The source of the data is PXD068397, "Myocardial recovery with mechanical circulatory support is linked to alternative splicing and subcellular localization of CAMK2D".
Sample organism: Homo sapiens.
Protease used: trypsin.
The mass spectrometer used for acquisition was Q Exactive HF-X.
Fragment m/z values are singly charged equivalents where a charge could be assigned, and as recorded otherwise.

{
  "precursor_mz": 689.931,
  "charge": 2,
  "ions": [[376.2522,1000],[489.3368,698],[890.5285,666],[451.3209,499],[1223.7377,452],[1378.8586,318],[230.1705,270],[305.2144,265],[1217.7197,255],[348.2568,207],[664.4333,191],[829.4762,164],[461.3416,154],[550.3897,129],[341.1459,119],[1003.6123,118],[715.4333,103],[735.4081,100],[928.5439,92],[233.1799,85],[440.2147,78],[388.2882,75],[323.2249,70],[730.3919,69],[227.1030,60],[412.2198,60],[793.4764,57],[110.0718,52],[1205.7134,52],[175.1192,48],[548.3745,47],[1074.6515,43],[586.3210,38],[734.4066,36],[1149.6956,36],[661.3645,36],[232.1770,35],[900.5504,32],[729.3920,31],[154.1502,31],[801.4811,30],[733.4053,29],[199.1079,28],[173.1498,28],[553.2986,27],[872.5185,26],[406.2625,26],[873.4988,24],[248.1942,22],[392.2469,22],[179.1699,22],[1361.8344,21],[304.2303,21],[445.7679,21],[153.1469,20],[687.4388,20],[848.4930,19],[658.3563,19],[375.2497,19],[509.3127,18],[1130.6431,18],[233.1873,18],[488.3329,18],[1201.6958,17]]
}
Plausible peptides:
- [+304.2071]-ALPENVK[+304.2071]: 0.99
Mods: a TMTpro tag on the N-terminus and a TMTpro tag on K7
Monoisotopic mass: 1377.8477 Da
Matched intensity: 69%
Bond coverage: 6 of 6
Neutral mass: 1377.847 Da
Labelled peaks: 376.25 is b1 | 489.34 is b2 | 890.53 is y5 | 451.32 is y1 | 1378.86 is precursor | 305.21 is cleaved tag | 348.26 is a1 | 664.43 is y3 | 829.48 is b5 | 461.34 is a2 | 550.39 is y2 | 341.15 is int(PEN) | 1003.61 is y6 | 715.43 is b4 | 928.54 is b6 | 440.21 is int(PENV) | 227.10 is int(PE) | 793.48 is y4 | 900.55 is a6 | 801.48 is a5 | 199.11 is int(PE-CO) | 872.52 is y5-H2O | 873.50 is y5-NH3 | 445.77 is y5²⁺ | 687.44 is a4